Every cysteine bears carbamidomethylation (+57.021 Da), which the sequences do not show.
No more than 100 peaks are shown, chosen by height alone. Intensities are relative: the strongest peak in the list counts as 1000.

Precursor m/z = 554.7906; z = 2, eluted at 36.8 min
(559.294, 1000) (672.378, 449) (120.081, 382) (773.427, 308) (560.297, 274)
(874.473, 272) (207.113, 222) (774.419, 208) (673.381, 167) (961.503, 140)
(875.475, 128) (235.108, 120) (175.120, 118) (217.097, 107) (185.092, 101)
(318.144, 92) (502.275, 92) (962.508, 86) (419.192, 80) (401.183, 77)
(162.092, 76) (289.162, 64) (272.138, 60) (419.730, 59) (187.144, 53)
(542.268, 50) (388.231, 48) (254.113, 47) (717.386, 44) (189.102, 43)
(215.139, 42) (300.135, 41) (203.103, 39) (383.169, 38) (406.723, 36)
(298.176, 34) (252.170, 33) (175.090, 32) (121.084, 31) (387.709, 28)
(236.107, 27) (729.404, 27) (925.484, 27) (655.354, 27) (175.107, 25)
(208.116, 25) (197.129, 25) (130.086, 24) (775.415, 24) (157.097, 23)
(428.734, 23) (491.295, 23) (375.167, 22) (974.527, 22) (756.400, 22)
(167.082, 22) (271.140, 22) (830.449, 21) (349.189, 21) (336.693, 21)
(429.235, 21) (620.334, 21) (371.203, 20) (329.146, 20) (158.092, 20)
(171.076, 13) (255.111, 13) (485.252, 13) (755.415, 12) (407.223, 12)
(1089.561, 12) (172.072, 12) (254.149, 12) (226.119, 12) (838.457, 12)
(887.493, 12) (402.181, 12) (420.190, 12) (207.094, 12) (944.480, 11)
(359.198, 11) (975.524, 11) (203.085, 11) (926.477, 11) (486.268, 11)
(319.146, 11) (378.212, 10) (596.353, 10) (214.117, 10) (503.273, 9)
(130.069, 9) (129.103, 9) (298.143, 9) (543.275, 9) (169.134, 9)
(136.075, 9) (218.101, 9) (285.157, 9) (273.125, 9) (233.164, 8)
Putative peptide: FSTTIGNVNR, 99%
Mods: none
Monoisotopic mass: 1107.5673 Da
Matched intensity: 82%
Bonds covered: 9 of 9
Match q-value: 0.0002
Residues whose order the peaks leave open: none
Fragment assignments: 175.120 (y1); 289.162 (y2); 388.231 (y3); 502.275 (y4); 559.294 (y5); 672.378 (y6); 336.693 (y6^2+); 773.427 (y7); 874.473 (y8); 961.503 (y9); 235.108 (b2); 158.092 (y1-NH3); 272.138 (y2-NH3); 371.203 (y3-NH3); 485.252 (y4-NH3); 542.268 (y5-NH3); 655.354 (y6-NH3); 755.415 (y7-H2O); 756.400 (y7-NH3); 378.212 (y7-H2O^2+); 428.734 (y8-H2O^2+); 944.480 (y9-NH3); 217.097 (b2-H2O); 318.144 (b3-H2O); 419.192 (b4-H2O); 207.113 (a2); 172.072 (int GN); 175.107 (int TT-CO); 185.092 (int TT-H2O); 187.144 (int TI-CO); 197.129 (int TI-H2O); 203.103 (int TT); 214.117 (int NV); 215.139 (int TI); 271.140 (int GNV); 285.157 (int IGN); 120.081 (Imm-F); 121.084 (Imm-F iso1); 208.116 (a2 iso1); 218.101 (b2-H2O iso1); 236.107 (b2 iso1); 319.146 (b3-H2O iso1); 420.190 (b4-H2O iso1); 429.235 (y8-H2O^2+ iso1); 503.273 (y4 iso1); 543.275 (y5-NH3 iso1); 560.297 (y5 iso1); 673.381 (y6 iso1); 774.419 (y7 iso1); 775.415 (y7 iso2); 875.475 (y8 iso1); 962.508 (y9 iso1)

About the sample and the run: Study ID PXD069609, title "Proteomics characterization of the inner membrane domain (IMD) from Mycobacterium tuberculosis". Sample species: Mycobacterium tuberculosis TBR27. Experimental condition: material: inner membrane domain fraction; medium: Middlebrook 7H9 with OADC. The peptides come from proteins digested with trypsin. Instrument | Q Exactive.